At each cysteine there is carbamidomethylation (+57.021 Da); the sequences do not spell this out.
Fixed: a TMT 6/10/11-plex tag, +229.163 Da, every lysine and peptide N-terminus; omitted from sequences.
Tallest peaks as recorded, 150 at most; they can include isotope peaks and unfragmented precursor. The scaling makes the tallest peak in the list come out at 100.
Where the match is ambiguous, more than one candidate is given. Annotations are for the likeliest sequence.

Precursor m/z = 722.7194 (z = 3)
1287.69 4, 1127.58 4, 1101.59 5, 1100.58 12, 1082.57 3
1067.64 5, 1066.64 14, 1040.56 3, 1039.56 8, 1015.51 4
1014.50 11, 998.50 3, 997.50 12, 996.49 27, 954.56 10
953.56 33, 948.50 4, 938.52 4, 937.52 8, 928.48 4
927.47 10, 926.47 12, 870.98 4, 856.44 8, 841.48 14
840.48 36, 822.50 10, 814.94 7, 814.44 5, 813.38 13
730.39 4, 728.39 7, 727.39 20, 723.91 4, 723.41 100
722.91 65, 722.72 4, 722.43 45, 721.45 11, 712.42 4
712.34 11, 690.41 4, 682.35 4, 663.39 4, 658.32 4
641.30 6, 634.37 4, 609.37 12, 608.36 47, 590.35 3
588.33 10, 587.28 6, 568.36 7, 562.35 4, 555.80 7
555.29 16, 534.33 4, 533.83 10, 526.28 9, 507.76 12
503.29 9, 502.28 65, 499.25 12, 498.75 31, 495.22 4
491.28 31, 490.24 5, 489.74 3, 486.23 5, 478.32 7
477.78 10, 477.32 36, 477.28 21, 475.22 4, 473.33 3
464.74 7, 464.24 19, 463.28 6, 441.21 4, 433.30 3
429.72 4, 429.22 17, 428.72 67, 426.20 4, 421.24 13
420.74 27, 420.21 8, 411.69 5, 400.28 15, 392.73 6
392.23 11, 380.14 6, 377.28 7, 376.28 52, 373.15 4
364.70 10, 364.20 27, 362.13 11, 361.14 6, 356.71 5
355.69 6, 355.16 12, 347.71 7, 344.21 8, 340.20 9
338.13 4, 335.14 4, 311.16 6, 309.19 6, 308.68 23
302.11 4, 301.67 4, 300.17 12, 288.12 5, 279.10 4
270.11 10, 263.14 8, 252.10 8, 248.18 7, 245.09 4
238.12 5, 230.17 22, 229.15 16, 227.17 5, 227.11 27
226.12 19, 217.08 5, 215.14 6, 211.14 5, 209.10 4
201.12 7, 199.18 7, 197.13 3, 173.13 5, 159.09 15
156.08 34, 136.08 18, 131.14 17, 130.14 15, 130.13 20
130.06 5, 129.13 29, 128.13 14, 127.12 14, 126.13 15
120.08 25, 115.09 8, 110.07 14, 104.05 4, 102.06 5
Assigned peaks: 102.06 = imm E, 110.07 = imm H, 126.13 = reporter ion, 127.12 = reporter ion, 128.13 = reporter ion, 129.13 = reporter ion, 130.13 = reporter ion, 130.14 = reporter ion, 131.14 = reporter ion, 156.08 = y1+, 159.09 = imm W, 209.10 = y2-H2O+, 227.11 = y2+, 230.17 = whole tag, 270.11 = internal EAS-H2O, 288.12 = internal EAS, 340.20 = y3+, 355.16 = internal PQE, 373.15 = internal ADW, 426.20 = internal PQEA, 486.23 = internal ADWL, 502.28 = b3+, 503.29 = b3+ iso1, 526.28 = y4+, 641.30 = y5+, 712.34 = y6+, 727.39 = b5+, 728.39 = b5+ iso1, 813.38 = y7+, 856.44 = b6+, 926.47 = y8+, 927.47 = y8+ iso1, 928.48 = y8+ iso2, 996.49 = b8-H2O+, 997.50 = b8-H2O+ iso1, 998.50 = b8-H2O+ iso2, 1014.50 = b8+, 1015.51 = b8+ iso1, 1039.56 = y9+, 1040.56 = y9+ iso1, 1127.58 = b9+
Candidate sequences:
#1 SANPQEASILLTADWLAH, almost certain, 99%
Modified residues: only the fixed ones; Chemical formula: C94[13C]4H153N24[15N]O30; Theoretical neutral mass: 2165.1320 Da; Error: +2.0 ppm; Explained intensity: 29%; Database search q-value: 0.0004; Termini: one end was not made by the enzyme; Stretches of unproven order: S1-N3, P4-Q5, A7-S8

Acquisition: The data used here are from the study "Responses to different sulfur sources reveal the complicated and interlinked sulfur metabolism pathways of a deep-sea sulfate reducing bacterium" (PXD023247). The specimen is from Oceanidesulfovibrio marinus. Recorded for this sample: run type: fraction series; strain: CS1; material: cells. Peptides were produced with trypsin as the protease. How were the spectra acquired? On Q Exactive Plus, using HCD.